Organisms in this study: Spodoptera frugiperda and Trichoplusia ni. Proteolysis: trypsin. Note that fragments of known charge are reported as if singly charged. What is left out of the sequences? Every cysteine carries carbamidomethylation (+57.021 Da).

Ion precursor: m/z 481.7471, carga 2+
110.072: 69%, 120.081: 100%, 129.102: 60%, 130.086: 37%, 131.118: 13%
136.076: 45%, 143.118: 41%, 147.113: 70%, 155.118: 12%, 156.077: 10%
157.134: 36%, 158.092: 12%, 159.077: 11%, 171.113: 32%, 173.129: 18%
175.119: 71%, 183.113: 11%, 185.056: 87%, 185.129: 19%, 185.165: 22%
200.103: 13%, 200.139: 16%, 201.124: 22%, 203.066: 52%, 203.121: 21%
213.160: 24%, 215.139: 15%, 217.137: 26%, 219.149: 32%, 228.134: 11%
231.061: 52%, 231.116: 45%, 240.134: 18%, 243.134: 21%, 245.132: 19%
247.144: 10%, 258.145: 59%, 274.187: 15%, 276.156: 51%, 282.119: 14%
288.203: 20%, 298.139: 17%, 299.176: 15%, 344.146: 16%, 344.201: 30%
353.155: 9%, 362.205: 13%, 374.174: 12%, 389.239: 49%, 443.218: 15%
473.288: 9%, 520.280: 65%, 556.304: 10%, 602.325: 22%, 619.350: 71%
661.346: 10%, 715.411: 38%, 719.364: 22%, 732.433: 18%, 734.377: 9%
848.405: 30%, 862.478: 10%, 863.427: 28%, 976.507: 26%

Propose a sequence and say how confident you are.
- DDIVMLEK	almost certain, 99%

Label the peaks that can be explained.
129.10 (y1-H2O), 130.09 (y1-NH3), 147.11 (y1), 203.07 (a2), 231.06 (b2), 258.15 (y2-H2O), 276.16 (y2), 344.15 (b3), 344.20 (internal IVM), 374.17 (internal MLE), 389.24 (y3), 443.22 (b4), 520.28 (y4), 602.33 (y5-NH3), 619.35 (y5), 715.41 (y6-NH3), 732.43 (y6)

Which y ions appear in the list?
y1, y2, y3, y4, y5 and y6.

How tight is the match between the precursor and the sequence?
The calculated m/z comes out at 481.7468, for an error of +0.6 ppm.